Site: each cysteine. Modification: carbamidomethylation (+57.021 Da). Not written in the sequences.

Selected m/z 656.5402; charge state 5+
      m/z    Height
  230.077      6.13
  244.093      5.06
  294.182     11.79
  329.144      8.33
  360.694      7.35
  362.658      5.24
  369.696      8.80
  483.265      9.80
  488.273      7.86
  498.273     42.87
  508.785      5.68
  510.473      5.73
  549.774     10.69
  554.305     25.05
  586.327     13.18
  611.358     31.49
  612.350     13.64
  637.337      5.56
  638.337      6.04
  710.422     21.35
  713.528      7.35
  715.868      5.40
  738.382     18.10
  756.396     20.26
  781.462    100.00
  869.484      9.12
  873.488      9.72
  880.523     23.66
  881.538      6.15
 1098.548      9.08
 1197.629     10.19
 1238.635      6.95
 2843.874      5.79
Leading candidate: RTGPAATTLNDVMQAESIIADNEVAVIGFFK
ID confidence: 90%
Molecular formula: C144H232N38O47S
Theoretical neutral mass: 3277.6653 Da
Error: -0.2 ppm
Explained intensity: 81%
Backbone bonds with an ion: 13 of 30
Neutral mass: 3277.665 Da
Residues the ladder does not order: R1-A5, N10-D11, M13-A20, D21-E23, G28-F29, F30-K31
Annotated peaks:
781.462: y7
498.273: y4
611.358: y5
554.305: b6
880.523: y8
710.422: y6
756.396: b8
738.382: b8-18
294.182: y2
549.774: b11^2
1197.629: b12
483.265: b5
869.484: b9
1098.548: b11
369.696: b8-18^2
329.144: internal-NDV
1238.635: y11
230.077: internal-ND
638.337: b7-17
637.337: b7-18
244.093: internal-NE

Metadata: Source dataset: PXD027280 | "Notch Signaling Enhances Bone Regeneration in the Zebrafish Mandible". Sample organism: Danio rerio. The sample: material: regenerating mandible tissue. Digestion protease: trypsin. Analysis was carried out on Q Exactive HF. The software merged each recognised isotope cluster into one peak at charge 1.